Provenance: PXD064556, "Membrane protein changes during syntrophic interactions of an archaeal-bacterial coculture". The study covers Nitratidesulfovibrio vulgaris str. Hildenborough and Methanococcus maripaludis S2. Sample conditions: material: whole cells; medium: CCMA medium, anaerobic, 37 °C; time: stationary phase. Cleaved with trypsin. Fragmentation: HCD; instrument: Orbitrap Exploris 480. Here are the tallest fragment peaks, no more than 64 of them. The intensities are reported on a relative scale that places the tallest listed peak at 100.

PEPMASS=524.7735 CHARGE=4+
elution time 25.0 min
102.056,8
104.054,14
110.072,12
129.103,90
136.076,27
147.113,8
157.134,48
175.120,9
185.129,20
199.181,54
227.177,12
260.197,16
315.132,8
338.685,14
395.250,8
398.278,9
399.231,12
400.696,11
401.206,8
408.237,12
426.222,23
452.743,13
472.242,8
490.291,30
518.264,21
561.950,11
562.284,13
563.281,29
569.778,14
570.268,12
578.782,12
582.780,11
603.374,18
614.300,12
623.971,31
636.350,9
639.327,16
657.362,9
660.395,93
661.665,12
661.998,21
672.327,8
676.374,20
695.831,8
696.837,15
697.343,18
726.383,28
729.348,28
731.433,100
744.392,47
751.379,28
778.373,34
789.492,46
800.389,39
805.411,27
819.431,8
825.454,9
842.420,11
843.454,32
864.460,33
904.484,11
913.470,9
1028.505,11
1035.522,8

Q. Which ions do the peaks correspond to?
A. 175.120 (y1 +R); 426.222 (y3 +HN); 563.281 (y4 +H); 676.374 (y5 +L); 338.685 (y5²⁺); 805.411 (y6 +E); 904.484 (y7 +V); 452.743 (y7²⁺); 1035.522 (y8 +M); 518.264 (y8²⁺); 582.780 (y9²⁺ +E); 639.327 (y10²⁺ +L); 696.837 (y11²⁺ +D); 778.373 (y12²⁺ +Y); 842.420 (y13²⁺ +K); 561.950 (y13³⁺); 623.971 (y15³⁺ +GE); 661.665 (y16³⁺ +L); 227.177 (b2 +LL); 819.431 (b7); 199.181 (a2); 102.056 (E immonium); 104.054 (M immonium); 110.072 (H immonium); 136.076 (Y immonium); 562.284 (y13³⁺+i); 661.998 (y16³⁺+i); 697.343 (y11²⁺+i)

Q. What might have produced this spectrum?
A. LLGEKYDLEMVELHHNR
Est. probability: 99%
Probable co-eluting peptide: GKVLGSDSVAGLTEIK [z=3] - 147.113 (y1); 260.197 (y2); 398.278 (b4); 490.291 (y4); 603.374 (y5); 657.362 (b7); 660.395 (y6); 731.433 (y7); 744.392 (b8)